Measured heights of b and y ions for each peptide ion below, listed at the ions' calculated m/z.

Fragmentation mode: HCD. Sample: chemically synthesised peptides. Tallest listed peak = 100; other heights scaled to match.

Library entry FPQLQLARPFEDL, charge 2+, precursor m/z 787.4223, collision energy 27
245.128: 24 "b2"
247.129: 6 "y2"
486.271: 24 "b4"
614.330: 18 "b5"
620.293: 47 "y5"
664.362: 24 "b11(2+)"
665.362: 12 "y11(2+)"
713.888: 100 "y12(2+)"
721.875: 41 "b12(2+)"
727.414: 12 "b6"
776.394: 29 "y6"
798.451: 12 "b7"
847.431: 35 "y7"
954.552: 41 "b8"
960.515: 29 "y8"
1088.573: 35 "y9"
1201.658: 24 "y10"
1329.716: 18 "y11"

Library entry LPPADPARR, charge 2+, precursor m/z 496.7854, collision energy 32
175.119: 22 "y1"
211.144: 19 "b2"
250.159: 18 "y4(2+)"
391.717: 24 "y7(2+)"
440.243: 100 "y8(2+)"
494.261: 21 "b5"
499.310: 60 "y4"
614.337: 3 "y5"
685.374: 3 "y6"
782.427: 45 "y7"
818.452: 4 "b8"
879.480: 2 "y8"

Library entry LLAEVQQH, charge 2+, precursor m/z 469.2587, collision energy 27
156.077: 100 "y1"
227.175: 33 "b2"
284.135: 6 "y2"
298.213: 6 "b3"
412.194: 5 "y3"
412.717: 2 "y7(2+)"
511.262: 16 "y4"
640.305: 15 "y5"
711.342: 75 "y6"
824.426: 12 "y7"